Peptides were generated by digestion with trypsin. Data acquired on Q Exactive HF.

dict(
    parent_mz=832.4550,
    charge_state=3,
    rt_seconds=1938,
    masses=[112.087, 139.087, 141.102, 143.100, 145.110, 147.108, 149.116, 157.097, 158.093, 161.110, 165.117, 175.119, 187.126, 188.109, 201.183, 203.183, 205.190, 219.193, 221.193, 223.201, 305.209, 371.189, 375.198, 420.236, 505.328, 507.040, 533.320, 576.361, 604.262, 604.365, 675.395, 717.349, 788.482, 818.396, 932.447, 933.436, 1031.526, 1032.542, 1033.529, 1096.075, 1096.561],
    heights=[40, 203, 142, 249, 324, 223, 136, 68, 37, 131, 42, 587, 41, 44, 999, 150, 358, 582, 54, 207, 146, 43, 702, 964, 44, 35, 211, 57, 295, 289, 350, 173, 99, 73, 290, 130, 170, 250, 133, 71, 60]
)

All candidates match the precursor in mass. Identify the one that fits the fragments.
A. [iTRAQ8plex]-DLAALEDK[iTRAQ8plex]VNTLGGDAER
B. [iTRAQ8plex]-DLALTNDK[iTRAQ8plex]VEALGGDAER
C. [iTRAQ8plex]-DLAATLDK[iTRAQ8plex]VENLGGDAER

A - [iTRAQ8plex]-DLAALEDK[iTRAQ8plex]VNTLGGDAER. Matched b and y ion counts: 13 for A, 7 for B and 8 for C.

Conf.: very high, 99%
Assignments: 420.236 [b1], 375.198 [y3], 175.119 [y1], 675.395 [b4], 604.262 [y6], 932.447 [y9], 604.365 [b3], 1032.542 [b7], 533.320 [b2], 717.349 [y7], 1031.526 [y10], 305.209 [whole tag], 788.482 [b5], 818.396 [y8], 576.361 [a3], 505.328 [a2], 112.087 [imm(R-NH3)], 158.093 [y1-NH3]